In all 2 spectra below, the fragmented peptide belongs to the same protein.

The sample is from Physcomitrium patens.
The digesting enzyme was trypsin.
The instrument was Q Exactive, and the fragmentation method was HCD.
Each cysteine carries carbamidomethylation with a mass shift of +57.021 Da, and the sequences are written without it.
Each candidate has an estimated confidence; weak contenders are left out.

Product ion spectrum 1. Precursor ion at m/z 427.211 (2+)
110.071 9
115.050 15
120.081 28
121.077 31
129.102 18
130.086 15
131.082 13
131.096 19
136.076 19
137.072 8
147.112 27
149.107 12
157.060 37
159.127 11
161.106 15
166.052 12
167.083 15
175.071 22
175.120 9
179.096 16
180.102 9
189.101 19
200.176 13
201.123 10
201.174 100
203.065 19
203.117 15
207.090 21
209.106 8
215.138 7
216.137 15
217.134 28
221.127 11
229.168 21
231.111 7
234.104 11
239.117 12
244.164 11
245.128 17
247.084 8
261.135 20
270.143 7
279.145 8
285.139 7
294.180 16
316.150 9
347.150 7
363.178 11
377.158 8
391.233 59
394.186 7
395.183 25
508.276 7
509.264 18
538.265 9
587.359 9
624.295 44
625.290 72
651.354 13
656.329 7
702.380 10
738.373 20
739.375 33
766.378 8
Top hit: SDLM[Oxidation]PFK
Estimated confidence: confident, 99%
Identified fragments:
120.081	immonium F
129.102	y1-H2O+
130.086	y1-NH3+
147.112	y1+
175.071	a2+
203.065	b2+
294.180	y2+
316.150	b3+
391.233	y3+
538.265	y4+
651.354	y5+
702.380	y6-CH4SO+
766.378	y6+

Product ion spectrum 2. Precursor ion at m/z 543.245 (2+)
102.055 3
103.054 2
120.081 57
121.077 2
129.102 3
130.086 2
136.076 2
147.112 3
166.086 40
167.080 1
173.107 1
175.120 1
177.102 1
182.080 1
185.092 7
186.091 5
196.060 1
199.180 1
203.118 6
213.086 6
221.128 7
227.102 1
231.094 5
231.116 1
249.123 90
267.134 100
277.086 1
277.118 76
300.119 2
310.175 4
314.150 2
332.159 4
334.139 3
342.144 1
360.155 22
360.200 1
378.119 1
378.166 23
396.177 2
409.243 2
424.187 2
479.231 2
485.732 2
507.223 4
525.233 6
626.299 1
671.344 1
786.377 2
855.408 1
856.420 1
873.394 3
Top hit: DPSDFDVYK
Estimated confidence: confident, 99%
Identified fragments:
120.081	immonium F
129.102	y1-H2O+
130.086	y1-NH3+
136.076	immonium Y
147.112	y1+
185.092	a2+
213.086	b2+
300.119	b3+
310.175	y2+
409.243	y3+
485.732	y8++
671.344	y5+
873.394	y7+

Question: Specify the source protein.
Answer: Peptidase S9 prolyl oligopeptidase catalytic domain-containing protein (LOC112273389, A0A2K1IUG0).

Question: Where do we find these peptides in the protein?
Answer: DPSDFDVYK (152-160), SDLMPFK (271-277).

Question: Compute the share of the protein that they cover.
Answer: They account for 16 of the protein's 659 residues (2%).